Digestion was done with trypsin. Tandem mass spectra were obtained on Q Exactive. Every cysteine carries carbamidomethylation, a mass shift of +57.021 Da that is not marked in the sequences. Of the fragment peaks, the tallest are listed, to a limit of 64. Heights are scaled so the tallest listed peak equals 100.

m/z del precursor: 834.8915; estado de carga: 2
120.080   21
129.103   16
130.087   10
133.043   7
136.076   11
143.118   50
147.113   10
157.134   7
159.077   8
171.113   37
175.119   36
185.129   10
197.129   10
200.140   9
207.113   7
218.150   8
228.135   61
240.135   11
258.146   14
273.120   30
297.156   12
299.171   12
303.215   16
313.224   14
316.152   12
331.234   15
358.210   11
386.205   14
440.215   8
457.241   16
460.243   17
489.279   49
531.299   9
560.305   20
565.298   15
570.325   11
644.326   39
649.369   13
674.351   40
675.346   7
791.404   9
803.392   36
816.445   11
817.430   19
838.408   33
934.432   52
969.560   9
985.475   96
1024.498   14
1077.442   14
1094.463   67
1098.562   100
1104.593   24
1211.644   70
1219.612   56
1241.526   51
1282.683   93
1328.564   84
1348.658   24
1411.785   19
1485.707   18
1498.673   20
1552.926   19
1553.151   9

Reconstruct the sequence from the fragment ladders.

Neutral mass 1667.768 Da (precursor m/z 834.8915, 2+).

y series, read from the C-terminus, beginning at water plus a proton (19.018):
y1 147.113: +128.095 = K
y2 218.150: +71.037 = A
y3 331.234: +113.084 = L/I
y 560.305: +229.071 = a gap that fits D + N (order open)
y 674.351: +114.046 = N
y 803.392: +129.041 = E
y 934.432: +131.040 = M
y 1094.463: +160.031 = C(+57.02)
y 1241.526: +147.063 = F
y 1328.564: +87.038 = S
y 1498.673: +170.109 = a gap that fits A + V, or G + L/I (order open)
Subtracting the last y ion from MH+: 170.10 = a gap that fits A + V, or G + L/I (order open)

With a proton (1.007) as the starting point, the b ladder from the N-terminus reads:
b2 171.113: +170.106 = a gap that fits A + V, or G + L/I (order open)
b3 228.135: +57.022 = G

b 228.135 plus y 1328.564 differs from the neutral mass plus two protons by 113.08 = L/I

Reading, N- to C-terminus: <gap 170.106>GLSFCMEN<gap 229.071>LAK (unresolved stretches are given as masses). L = Leu or Ile.

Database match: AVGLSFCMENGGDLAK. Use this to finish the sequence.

170.106: AV, 170.106 by calculation
229.071: GGD, 229.070 by calculation
Peptide mass: 1667.765 Da (calculated).

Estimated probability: 99%
Peak annotations: 120.08 immonium F, 129.10 y1-H2O, 130.09 y1-NH3, 133.04 immonium C(cam), 143.12 a2, 147.11 y1, 171.11 b2, 200.14 a3, 218.15 y2, 228.14 b3, 240.14 internal GLS-H2O, 258.15 internal GLS, 313.22 y3-H2O, 331.23 y3, 560.31 y6, 674.35 y7, 803.39 y8, 934.43 y9, 1077.44 y10-NH3, 1094.46 y10, 1241.53 y11, 1328.56 y12, 1498.67 y14
Likely co-fragmented peptide: SANIALIFYADGEKR (2+, m/z 834.44): 159.08 b2, 175.12 y1, 273.12 b3, 303.22 y2, 386.21 b4, 457.24 b5, 489.28 y4, 570.33 b6, 675.35 y6, 838.41 y7, 985.48 y8, 1098.56 y9, 1211.64 y10, 1282.68 y11